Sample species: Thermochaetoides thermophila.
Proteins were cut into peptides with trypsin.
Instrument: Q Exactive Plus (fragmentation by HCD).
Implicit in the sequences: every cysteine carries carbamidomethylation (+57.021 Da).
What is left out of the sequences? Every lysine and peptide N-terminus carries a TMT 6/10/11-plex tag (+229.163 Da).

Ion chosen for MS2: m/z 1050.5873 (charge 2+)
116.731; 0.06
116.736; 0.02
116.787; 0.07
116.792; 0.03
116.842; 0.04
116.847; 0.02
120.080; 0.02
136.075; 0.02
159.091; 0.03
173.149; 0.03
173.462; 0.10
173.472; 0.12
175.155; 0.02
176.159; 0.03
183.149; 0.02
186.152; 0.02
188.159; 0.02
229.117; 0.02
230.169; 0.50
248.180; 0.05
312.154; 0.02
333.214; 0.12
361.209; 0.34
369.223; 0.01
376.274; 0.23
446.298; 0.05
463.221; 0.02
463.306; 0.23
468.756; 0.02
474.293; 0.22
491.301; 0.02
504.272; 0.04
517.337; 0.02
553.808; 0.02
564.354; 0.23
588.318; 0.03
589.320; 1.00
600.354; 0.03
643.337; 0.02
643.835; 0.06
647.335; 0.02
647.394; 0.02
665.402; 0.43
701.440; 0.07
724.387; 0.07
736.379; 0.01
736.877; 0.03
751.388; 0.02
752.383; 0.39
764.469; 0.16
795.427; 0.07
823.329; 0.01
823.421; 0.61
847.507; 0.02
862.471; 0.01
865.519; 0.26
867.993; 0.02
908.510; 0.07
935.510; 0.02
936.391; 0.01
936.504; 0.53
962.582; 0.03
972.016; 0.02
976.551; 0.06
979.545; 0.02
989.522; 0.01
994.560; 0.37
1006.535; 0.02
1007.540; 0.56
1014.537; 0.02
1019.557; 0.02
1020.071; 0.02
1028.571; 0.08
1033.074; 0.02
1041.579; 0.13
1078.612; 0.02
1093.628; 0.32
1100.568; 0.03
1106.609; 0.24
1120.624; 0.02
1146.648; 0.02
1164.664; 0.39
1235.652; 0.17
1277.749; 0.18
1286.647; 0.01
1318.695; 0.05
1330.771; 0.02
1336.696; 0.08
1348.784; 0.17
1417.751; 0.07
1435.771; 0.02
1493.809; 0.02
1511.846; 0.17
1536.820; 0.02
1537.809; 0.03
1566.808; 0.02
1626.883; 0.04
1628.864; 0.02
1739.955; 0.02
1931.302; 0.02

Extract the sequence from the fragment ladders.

Neutral precursor mass: 2099.160 Da, from m/z 1050.5873 at charge 2+.

y series from the C-terminal end, starting value H2O + H+ (19.018):
y1 376.274: +357.256 = K(+229.16)
y2 463.306: +87.032 = S
y3 564.354: +101.048 = T
y4 665.402: +101.048 = T
y5 764.469: +99.067 = V
y6 865.519: +101.050 = T
y7 994.560: +129.041 = E
y8 1093.628: +99.068 = V
y9 1164.664: +71.036 = A
y10 1277.749: +113.085 = L/I
y11 1348.784: +71.035 = A
y12 1511.846: +163.062 = Y
y13 1626.883: +115.037 = D
y14 1739.955: +113.072 = L/I
Gap from the last y ion to MH+: 360.21 = M with the terminal +229.16

The b ladder begins at 1.007 (a proton) and is read from the N-terminus:
b1 361.209: +360.202 = M with the terminal +229.16
b2 474.293: +113.084 = L/I
b3 589.320: +115.027 = D
b4 752.383: +163.063 = Y
b5 823.421: +71.038 = A
b6 936.504: +113.083 = L/I
b7 1007.540: +71.036 = A
b8 1106.609: +99.069 = V
b9 1235.652: +129.043 = E
b10 1336.696: +101.044 = T
b11 1435.771: +99.075 = V
b12 1536.820: +101.049 = T
Spacing between the final b ion and MH+ minus water: 545.34 = a gap of unknown composition

The match is MLDYALAVETVTTSK (calculated mass 2099.159 Da). These steps cannot tell L from I.

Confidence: confident, 99%
Marked peaks:
imm. Y 136.08
LD internal 229.12
intact tag 230.17
a1 333.21
b1 361.21
y1 376.27
a2 446.30
LDYA internal 463.22
y2 463.31
b2 474.29
y3 564.35
b3 589.32
y4-18 647.39
y4 665.40
a4 724.39
b4 752.38
y5 764.47
a5 795.43
b5 823.42
y6-18 847.51
y6 865.52
a6 908.51
b6 936.50
y7-18 976.55
a7 979.55
b7-18 989.52
y7 994.56
b7 1007.54
parent-18(2+) 1041.58
a8 1078.61
y8 1093.63
b8 1106.61
y9-18 1146.65
y9 1164.66
b9 1235.65
y10 1277.75
b10-18 1318.70
y11-18 1330.77
b10 1336.70
y11 1348.78
b11-18 1417.75
b11 1435.77
y12 1511.85
b12 1536.82
y13 1626.88
y14 1739.96